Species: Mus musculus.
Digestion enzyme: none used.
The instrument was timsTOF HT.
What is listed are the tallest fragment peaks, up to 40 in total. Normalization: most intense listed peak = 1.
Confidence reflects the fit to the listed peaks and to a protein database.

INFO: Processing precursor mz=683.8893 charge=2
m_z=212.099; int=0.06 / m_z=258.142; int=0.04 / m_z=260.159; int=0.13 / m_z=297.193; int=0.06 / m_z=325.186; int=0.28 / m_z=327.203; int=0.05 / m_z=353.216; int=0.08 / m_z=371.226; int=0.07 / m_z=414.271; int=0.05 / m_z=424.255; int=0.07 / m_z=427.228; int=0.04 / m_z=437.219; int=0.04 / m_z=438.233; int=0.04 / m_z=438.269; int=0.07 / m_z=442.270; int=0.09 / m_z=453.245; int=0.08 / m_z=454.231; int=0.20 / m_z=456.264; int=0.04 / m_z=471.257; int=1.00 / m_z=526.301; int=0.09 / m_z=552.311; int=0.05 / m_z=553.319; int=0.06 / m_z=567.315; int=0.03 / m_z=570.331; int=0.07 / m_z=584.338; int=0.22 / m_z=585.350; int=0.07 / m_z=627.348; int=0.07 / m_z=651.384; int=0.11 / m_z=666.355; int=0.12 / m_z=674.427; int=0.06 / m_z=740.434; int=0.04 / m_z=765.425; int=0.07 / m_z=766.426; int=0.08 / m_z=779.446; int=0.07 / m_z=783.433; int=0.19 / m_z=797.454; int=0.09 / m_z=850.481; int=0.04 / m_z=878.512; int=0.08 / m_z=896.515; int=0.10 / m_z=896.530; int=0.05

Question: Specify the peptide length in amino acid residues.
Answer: Residues: 14.

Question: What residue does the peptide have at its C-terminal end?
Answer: The residue is glutamine (Q).

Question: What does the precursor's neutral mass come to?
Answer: First m/z − 1.00728, then × 2: 1365.764 Da.

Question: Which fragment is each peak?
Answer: 258.142 b(3), 260.159 y(2), 325.186 int LPN, 327.203 int GGVL, 353.216 b(4)-18, 371.226 b(4), 414.271 a(5), 424.255 b(5)-18, 438.269 int LPNI, 442.270 b(5), 453.245 y(4)-18, 454.231 y(4)-17, 471.257 y(4), 552.311 b(6)-18, 567.315 y(5)-17, 570.331 b(6), 584.338 y(5), 627.348 b(7), 666.355 b(8)-18, 740.434 y(7), 765.425 b(9)-18, 783.433 b(9), 797.454 y(8), 878.512 b(10)-18, 896.515 b(10)

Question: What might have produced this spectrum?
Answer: GVTIAQGGVLPNIQ - 0.99

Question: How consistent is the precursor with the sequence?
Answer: We calculate m/z 683.8881, so the error is +1.8 ppm.